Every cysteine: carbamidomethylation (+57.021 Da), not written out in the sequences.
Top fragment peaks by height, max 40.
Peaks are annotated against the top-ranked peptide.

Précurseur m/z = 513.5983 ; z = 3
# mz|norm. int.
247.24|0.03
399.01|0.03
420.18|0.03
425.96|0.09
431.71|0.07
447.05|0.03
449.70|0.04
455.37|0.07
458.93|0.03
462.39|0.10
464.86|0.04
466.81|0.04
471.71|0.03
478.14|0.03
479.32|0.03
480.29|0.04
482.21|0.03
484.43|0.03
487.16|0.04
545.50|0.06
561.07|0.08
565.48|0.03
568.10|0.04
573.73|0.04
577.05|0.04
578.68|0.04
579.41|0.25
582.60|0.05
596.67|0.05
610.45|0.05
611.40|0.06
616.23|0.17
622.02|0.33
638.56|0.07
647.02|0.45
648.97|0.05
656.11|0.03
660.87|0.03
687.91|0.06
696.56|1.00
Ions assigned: b12++ = 696.56, b11++ = 647.02, b7++ = 425.96, y2 = 247.24
Proposed peptides:
* DIHKDKLDQQAVE: highly likely, 90%
Mods: none
Precursor error: -0.4 ppm
Explained intensity: 41%
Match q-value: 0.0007
Protein: Iron-sulfur cluster biogenesis chaperone, mitochondrial (ssc1, P22774)
Protein positions: 594-606
Measured neutral mass: 1537.773 Da
Order not shown by the fragments: D1-L7, D8-A11

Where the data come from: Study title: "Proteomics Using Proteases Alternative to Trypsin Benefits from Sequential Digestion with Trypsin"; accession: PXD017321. Sample species: Schizosaccharomyces pombe OY26. Sample details: strain: oy26; material: whole cell lysate; extract: in-gel digest with AspN. The proteins underwent Asp-N digestion. Instrument and fragmentation method: LTQ Orbitrap Elite, CID. Fragment m/z values are accurate only to about 0.5.